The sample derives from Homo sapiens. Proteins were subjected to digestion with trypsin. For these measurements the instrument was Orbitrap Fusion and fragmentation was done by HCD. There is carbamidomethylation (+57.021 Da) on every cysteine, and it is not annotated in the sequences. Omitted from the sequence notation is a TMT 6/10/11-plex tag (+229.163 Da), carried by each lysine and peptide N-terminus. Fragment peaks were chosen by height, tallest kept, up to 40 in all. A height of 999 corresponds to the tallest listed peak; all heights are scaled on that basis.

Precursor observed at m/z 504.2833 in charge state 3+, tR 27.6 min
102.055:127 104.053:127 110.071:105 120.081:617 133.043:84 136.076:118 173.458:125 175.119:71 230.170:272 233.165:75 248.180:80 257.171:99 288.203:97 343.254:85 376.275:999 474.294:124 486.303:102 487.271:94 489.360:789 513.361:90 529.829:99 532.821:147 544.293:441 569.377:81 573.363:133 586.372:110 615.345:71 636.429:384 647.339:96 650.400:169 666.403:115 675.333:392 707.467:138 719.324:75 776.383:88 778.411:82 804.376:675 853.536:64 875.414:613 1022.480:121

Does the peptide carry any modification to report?
No.

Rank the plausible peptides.
QEGMEAFLK, probability 0.99

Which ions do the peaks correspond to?
376.275 = y1, 489.360 = y2, 636.429 = y3, 707.467 = y4, 487.271 = b2, 544.293 = b3, 675.333 = b4, 804.376 = b5, 875.414 = b6, 1022.480 = b7, 647.339 = a4, 776.383 = a5, 102.055 = E immonium, 104.053 = M immonium, 120.081 = F immonium, 230.170 = tag ion

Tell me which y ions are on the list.
y1, y2, y3 and y4.

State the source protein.
Carboxypeptidase M (CPM, P14384), residues 25 to 33.

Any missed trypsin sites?
No, none.